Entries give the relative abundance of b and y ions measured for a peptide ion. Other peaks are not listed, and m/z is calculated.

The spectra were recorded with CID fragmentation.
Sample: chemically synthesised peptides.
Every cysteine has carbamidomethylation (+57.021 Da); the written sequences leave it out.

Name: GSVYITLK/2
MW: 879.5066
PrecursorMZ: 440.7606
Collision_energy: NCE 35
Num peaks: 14
145.061 6 b2
147.113 3 y1
244.129 9 b3
260.197 6 y2
361.245 18 y3
368.734 56 y6^2+
407.193 8 b4
412.250 7 y7^2+
474.329 21 y4
520.277 17 b5
621.324 8 b6
637.392 100 y5
734.408 3 b7
736.460 38 y6

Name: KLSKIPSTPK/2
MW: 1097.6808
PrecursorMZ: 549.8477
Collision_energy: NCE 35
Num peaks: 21
242.186 14 b2
244.166 29 y2
329.218 7 b3
345.213 5 y3
385.742 5 y7^2+
428.269 2 b8^2+
429.258 10 y8^2+
432.245 3 y4
457.313 19 b4
476.795 15 b9^2+
485.800 76 y9^2+
529.298 100 y5
570.397 32 b5
642.382 32 y6
667.450 5 b6
754.482 3 b7
770.477 15 y7
855.530 42 b8
857.509 93 y8
952.583 12 b9
970.593 53 y9

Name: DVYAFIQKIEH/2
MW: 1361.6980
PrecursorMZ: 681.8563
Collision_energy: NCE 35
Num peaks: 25
215.103 5 b2
285.119 9 y2
378.166 26 b3
384.224 4 y6^2+
398.203 10 y3
449.203 29 b4
457.758 10 y7^2+
483.258 7 b8^2+
493.277 19 y8^2+
526.298 24 y4
539.800 3 b9^2+
574.809 100 y9^2+
596.271 32 b5
604.322 4 b10^2+
624.343 39 y10^2+
654.357 58 y5
709.356 17 b6
767.441 53 y6
837.414 9 b7
914.509 75 y7
965.509 6 b8
985.547 34 y8
1078.593 30 b9
1148.610 16 y9
1207.636 69 b10

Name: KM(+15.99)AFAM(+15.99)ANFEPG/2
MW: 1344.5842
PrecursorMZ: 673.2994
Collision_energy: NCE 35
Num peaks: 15
302.135 2 y3
449.203 2 y4
494.243 3 b4
522.736 6 b9^2+
565.280 4 b5
587.257 34 b10^2+
634.283 2 y6
635.783 8 b11^2+
712.316 3 b6
781.319 1 y7
783.353 3 b7
852.356 2 y8
897.396 4 b8
1044.464 9 b9
1173.507 100 b10